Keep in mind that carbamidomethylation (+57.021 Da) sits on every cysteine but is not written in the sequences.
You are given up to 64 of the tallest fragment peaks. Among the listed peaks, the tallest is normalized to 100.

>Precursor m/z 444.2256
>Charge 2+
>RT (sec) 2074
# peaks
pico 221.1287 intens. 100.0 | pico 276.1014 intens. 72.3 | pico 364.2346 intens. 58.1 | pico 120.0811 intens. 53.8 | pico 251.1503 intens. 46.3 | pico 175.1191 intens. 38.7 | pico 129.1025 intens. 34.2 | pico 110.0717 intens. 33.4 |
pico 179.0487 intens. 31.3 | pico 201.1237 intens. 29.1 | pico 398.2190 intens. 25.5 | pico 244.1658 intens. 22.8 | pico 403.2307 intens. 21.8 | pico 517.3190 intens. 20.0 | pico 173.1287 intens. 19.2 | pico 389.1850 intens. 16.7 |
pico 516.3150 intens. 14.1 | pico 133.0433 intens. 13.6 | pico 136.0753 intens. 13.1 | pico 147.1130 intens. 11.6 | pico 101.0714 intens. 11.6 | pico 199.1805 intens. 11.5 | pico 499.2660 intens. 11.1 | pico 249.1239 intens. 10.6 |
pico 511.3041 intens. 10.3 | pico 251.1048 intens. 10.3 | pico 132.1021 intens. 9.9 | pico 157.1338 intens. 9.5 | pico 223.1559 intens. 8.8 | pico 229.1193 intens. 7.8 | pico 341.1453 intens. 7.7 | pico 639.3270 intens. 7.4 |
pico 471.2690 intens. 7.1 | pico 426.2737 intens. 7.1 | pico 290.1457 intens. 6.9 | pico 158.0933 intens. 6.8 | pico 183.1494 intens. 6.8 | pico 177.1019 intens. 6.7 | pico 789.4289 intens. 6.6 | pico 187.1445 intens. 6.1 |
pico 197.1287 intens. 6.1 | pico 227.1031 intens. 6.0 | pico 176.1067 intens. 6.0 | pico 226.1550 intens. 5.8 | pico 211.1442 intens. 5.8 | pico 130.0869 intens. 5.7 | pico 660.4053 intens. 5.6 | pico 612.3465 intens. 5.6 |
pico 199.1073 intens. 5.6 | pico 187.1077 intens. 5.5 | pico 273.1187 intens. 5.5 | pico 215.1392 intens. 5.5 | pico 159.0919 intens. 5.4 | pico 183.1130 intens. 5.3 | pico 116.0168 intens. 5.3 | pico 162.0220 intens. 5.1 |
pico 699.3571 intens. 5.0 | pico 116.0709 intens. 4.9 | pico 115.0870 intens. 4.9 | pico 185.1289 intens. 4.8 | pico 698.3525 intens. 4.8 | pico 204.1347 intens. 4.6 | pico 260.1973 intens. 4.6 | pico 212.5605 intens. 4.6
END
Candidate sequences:
  TFLHLPC (80%)
  other (20%)
Precursor neutral mass: 886.437 Da
Identified fragments:
| m/z | ion |
|---|---|
| 110.0717 | imm H |
| 120.0811 | imm F |
| 133.0433 | imm C(cam) |
| 179.0487 | y1 |
| 221.1287 | a2 |
| 249.1239 | b2 |
| 276.1014 | y2 |
| 364.2346 | internal LHL |
| 389.1850 | y3 |
| 398.2190 | internal FLH |
| 471.2690 | a4 |
| 499.2660 | b4 |
| 511.3041 | internal FLHL |
| 612.3465 | b5 |
| 639.3270 | y5 |

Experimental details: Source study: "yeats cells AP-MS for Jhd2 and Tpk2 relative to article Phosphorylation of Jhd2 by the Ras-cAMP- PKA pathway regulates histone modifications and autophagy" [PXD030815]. Species: Saccharomyces cerevisiae. Sample conditions: material: affinity-purified protein complexes from cell lysate; medium: YPD rich medium; time: grown to OD600 1.0; extract: anti-FLAG or IgG bead affinity purification, on-bead trypsin digest. Digestion enzyme: trypsin. Peptides were fragmented with HCD and the spectra were recorded on Q Exactive HF.